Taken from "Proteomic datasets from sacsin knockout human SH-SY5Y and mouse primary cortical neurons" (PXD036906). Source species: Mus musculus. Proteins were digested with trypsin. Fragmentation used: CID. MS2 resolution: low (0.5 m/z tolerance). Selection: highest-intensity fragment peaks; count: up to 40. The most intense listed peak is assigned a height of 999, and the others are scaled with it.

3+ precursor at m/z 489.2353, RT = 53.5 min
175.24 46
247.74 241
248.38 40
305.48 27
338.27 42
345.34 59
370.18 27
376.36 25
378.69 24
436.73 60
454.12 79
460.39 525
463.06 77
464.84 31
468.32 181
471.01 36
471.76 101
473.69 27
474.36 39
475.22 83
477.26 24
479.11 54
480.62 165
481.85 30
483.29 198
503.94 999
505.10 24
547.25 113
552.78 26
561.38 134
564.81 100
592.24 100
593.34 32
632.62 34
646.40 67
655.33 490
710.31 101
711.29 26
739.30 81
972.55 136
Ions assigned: 175.24 (y1), 247.74 (y3^2), 305.48 (y4^2), 338.27 (y2), 345.34 (b1), 460.39 (y6^2 or b2), 483.29 (precursor-H2O^3), 503.94 (y7^2), 547.25 (b3), 561.38 (y8^2), 564.81 (b7^2), 646.40 (b8^2), 710.31 (b4), 711.29 (b4 13C), 972.55 (b6)
Suggested sequence: [TMT6plex]-DDSYFDRYR
Probability: 0.99
Lower-ranked matches: none found
Elemental formula: C62[13C]4H93N16[15N]O21; Calculated monoisotopic mass: 1464.6836 Da; Error: +0.3 ppm; Matched intensity: 60%; Backbone bonds with an ion: 8 of 8; Organism: Mus musculus; Neutral mass: 1464.684 Da; Order not shown by the fragments: none